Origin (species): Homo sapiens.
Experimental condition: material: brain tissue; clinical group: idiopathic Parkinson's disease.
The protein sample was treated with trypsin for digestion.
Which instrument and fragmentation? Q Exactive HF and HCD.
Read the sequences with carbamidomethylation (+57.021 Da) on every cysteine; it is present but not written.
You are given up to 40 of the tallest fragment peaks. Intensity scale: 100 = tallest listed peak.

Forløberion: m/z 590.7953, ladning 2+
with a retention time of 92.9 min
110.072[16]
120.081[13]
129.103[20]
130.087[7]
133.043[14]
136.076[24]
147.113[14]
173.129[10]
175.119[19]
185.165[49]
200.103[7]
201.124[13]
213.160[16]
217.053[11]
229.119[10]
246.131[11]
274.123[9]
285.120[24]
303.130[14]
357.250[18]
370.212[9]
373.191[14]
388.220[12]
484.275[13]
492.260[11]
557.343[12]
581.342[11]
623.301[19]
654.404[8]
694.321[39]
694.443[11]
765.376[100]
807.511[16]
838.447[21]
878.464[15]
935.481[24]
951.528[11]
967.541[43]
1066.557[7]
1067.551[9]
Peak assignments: 175.119 [y1 +R], 492.260 [y4 +SVM], 623.301 [y5 +M], 765.376 [y7 +AA], 878.464 [y8 +I], 935.481 [y9 +G], 303.130 [b4], 285.120 [b4-H2O], 274.123 [AAM internal]
Potential peptides: {"SGTGIAAMSVMR": 0.99}
Molecular formula: C47H85N15O16S2 | Bond coverage: 6 of 11 | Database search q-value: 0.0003 | Neutral mass: 1179.576 Da | Stretches of unproven order: S1-T3, S9-M11